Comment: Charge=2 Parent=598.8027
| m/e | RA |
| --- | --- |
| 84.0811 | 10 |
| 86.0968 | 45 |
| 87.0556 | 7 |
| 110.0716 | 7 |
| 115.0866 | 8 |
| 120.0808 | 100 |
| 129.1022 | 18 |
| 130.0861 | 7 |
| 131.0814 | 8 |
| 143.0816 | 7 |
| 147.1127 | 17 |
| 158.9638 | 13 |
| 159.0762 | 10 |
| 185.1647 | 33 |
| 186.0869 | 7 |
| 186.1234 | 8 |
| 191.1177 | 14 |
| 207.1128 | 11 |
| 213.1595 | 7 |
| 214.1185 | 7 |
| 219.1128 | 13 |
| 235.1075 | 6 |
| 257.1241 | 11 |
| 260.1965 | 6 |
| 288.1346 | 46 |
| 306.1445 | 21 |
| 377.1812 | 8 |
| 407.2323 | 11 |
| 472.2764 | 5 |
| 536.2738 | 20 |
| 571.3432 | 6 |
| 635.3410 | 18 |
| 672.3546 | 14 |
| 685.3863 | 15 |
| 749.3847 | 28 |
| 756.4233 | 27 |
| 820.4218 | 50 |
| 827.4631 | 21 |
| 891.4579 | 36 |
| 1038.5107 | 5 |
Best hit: ASFAANVEM(+15.99)IK (very strong)
PTMs: oxidation on M9
Molecular formula: C52H85N13O17S
Theoretical neutral mass: 1195.5907 Da
Precursor mass error: +0.1 ppm
Explained intensity: 89%
Backbone bonds with an ion: 9 of 10
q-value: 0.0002
From protein: Uncharacterized protein (NVIE_024760, A0A060HTE5)
Protein positions: 260-270
Species: Nitrososphaera viennensis
Annotated peaks:
120.0808 → immonium F
820.4218 → y7+
288.1346 → b3-H2O+
86.0968 → immonium L/I
891.4579 → y8+
749.3847 → y6+
756.4233 → y7-CH4SO+
306.1445 → b3+
827.4631 → y8-CH4SO+
536.2738 → y4+
129.1022 → y1-H2O+
635.3410 → y5+
147.1127 → y1+
685.3863 → y6-CH4SO+
191.1177 → int(FA-CO)
219.1128 → int(FA)
207.1128 → int(SF-CO)
257.1241 → int(AAN)
407.2323 → y3+
84.0811 → immonium K-NH3
159.0762 → b2+
377.1812 → b4+
186.1234 → int(NV-CO)
131.0814 → a2+
115.0866 → int(AA-CO)
87.0556 → immonium N
130.0861 → y1-NH3+
214.1185 → int(NV)
143.0816 → int(AA)
186.0869 → int(AN)
571.3432 → y5-CH4SO+
235.1075 → int(SF)
260.1965 → y2+
472.2764 → y4-CH4SO+

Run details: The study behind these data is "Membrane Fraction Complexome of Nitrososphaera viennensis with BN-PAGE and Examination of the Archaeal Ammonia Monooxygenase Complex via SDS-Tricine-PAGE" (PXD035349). Sampled organism(s): Nitrososphaera viennensis EN76. The study characterises the membrane protein complexes of the ammonia-oxidizing archaeon Nitrososphaera viennensis to determine the subunit composition of the ammonia monooxygenase (AMO) complex. Membrane proteins from bioreactor-grown cells were separated by blue native PAGE, and gel bands were analysed by proteomics. The main AMO band was further resolved by SDS-Tricine-PAGE, and an AmoC band was digested with trypsin, chymotrypsin or GluC to distinguish AmoC homologs. Sample conditions: strain: EN76; material: membrane fraction; medium: freshwater medium with ammonium chloride and pyruvate; setting: continuous bioreactor culture; extract: n-dodecyl-beta-D-maltoside solubilised membrane proteins, gel bands. The proteins underwent trypsin digestion. Measurements were performed with Q Exactive HF as the instrument. Fragment m/z values are singly charged equivalents where a charge could be assigned, and as recorded otherwise.